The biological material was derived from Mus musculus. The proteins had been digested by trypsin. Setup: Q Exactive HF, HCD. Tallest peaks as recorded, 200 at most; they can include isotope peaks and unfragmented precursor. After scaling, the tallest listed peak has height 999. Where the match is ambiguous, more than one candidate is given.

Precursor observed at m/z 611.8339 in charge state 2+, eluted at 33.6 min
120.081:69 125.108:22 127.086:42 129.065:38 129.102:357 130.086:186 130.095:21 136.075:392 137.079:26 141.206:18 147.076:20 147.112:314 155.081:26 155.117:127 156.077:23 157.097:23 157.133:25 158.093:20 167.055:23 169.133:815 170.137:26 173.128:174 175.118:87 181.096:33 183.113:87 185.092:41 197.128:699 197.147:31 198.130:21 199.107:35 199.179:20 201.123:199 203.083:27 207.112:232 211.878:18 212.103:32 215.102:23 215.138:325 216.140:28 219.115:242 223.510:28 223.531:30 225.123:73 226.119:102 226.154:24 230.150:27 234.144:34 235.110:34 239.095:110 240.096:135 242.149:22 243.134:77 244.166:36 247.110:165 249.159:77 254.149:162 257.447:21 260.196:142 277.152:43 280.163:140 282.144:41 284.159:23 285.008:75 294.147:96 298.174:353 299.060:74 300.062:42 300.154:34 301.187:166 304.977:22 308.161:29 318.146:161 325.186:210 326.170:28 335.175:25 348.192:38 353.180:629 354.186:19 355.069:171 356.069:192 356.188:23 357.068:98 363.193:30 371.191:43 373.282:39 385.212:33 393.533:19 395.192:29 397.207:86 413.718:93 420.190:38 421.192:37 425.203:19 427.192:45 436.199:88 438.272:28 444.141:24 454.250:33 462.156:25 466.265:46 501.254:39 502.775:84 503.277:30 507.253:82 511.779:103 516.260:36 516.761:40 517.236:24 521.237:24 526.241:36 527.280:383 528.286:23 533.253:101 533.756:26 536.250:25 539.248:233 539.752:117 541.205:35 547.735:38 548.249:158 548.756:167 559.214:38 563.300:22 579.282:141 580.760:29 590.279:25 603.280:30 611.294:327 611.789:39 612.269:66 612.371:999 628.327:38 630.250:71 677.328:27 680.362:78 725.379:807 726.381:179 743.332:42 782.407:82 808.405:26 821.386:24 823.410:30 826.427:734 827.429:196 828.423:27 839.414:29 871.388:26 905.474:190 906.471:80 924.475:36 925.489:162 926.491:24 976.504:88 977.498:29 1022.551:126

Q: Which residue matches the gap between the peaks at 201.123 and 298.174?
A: A residue mass of 97.053, that of proline (P), matches the observed gap of 97.051.

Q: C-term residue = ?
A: Lysine (K)

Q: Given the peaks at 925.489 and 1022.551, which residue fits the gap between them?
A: A residue mass of 97.053, that of proline (P), matches the observed gap of 97.062.

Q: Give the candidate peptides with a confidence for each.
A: LSPVTPTPEGPK (secure, 99%)

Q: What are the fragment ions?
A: y(1) 147.112, y(2) 244.166, y(3) 301.187, y(5) 527.280, y(6) 628.327, y(7) 725.379, y(7)++ 363.193, y(8) 826.427, y(8)++ 413.718, y(9) 925.489, y(10) 1022.551, y(10)++ 511.779, b(2) 201.123, b(3) 298.174, y(1)-H2O 129.102, y(1)-NH3 130.086, y(2)-H2O 226.154, y(3)-NH3 284.159, y(8)-H2O 808.405, y(9)-H2O++ 454.250, y(10)-H2O++ 502.775, b(2)-H2O 183.113, b(3)-H2O 280.163, a(2) 173.128, TPT-H2O internal 282.144, TPT internal 300.154, TPTP internal 397.207, PTPE internal 425.203, y(10)-H2O++ isotope 503.277, y(5) isotope 528.286, y(7) isotope 726.381, y(8) isotope 827.429, y(9) isotope 926.491

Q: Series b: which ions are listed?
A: b2 and b3.